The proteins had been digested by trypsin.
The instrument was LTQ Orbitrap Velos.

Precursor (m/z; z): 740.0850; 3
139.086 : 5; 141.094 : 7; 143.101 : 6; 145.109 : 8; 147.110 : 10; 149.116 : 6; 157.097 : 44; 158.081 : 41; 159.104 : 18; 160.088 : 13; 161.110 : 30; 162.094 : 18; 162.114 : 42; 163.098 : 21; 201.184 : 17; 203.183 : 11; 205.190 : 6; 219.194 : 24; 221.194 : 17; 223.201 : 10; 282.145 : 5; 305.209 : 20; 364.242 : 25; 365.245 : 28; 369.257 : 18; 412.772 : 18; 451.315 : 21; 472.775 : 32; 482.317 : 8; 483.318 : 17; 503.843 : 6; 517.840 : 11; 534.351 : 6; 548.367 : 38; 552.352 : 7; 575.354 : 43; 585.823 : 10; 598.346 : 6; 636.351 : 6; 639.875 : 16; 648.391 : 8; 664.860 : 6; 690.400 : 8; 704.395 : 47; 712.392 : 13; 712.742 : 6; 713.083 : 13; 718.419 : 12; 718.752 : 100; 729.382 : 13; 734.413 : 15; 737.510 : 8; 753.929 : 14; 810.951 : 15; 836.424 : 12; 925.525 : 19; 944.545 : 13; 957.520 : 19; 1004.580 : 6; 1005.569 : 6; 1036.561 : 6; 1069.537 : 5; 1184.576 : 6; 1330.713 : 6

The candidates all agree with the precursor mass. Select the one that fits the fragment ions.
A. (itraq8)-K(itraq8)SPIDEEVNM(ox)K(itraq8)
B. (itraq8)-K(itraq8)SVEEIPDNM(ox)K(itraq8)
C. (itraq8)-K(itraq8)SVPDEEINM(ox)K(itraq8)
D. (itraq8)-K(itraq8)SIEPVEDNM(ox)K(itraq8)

Candidate A. b and y ions that find a matching peak: 14 for A, 8 for B, 8 for C and 8 for D.

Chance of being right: 99%
Explained peaks: 718.752 (parent-CH4SO+++) | 704.395 (b(7)++) | 575.354 (b(5)++) | 451.315 (y(1)) | 305.209 (intact tag) | 369.257 (b(1)++) | 412.772 (b(2)++) | 639.875 (b(6)++) | 734.413 (parent-NH3+++) | 810.951 (b(9)++) | 753.929 (b(8)++) | 712.392 (y(3)) | 517.840 (b(4)++) | 648.391 (y(3)-CH4SO) | 737.510 (b(1)) | 534.351 (y(2)-CH4SO) | 598.346 (y(2)) | 1184.576 (y(7)) | 1330.713 (y(9)-CH4SO) | 1069.537 (y(6))